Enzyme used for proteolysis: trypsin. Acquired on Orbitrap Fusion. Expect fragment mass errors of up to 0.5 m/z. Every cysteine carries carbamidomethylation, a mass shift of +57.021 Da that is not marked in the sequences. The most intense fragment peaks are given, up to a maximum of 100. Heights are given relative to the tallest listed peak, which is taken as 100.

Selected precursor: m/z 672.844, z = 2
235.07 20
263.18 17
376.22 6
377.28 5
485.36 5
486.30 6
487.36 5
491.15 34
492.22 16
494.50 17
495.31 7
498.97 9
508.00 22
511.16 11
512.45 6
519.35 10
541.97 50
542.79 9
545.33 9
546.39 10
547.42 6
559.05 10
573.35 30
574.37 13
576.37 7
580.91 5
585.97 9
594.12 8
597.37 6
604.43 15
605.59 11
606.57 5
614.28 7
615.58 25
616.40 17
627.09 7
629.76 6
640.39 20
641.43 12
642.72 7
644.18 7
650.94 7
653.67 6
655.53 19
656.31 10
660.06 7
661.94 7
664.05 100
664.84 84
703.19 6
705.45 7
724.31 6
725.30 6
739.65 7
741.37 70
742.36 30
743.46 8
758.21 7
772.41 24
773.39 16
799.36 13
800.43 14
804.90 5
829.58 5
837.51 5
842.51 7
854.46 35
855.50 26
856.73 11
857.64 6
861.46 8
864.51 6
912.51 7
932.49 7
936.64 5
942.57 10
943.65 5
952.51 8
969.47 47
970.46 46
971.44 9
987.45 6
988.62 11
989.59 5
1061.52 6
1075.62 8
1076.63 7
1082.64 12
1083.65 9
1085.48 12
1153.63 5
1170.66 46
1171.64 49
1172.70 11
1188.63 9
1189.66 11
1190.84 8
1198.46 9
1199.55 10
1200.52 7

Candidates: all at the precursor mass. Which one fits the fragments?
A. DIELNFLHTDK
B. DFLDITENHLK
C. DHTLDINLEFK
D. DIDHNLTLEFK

B, DFLDITENHLK.

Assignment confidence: 99%
Fragment matches: 235.07 a2 | 263.18 b2 | 376.22 b3 | 491.15 b4 | 511.16 y4 | 541.97 y9++ | 604.43 b5 | 615.58 y10++ | 640.39 y5 | 664.05 precursor-H2O++ | 705.45 b6 | 724.31 y6-NH3 | 741.37 y6 | 742.36 y6 iso1 | 837.51 y7-NH3 | 854.46 y7 | 952.51 y8-NH3 | 969.47 y8 | 1082.64 y9 | 1083.65 y9 iso1 | 1085.48 b9 | 1198.46 b10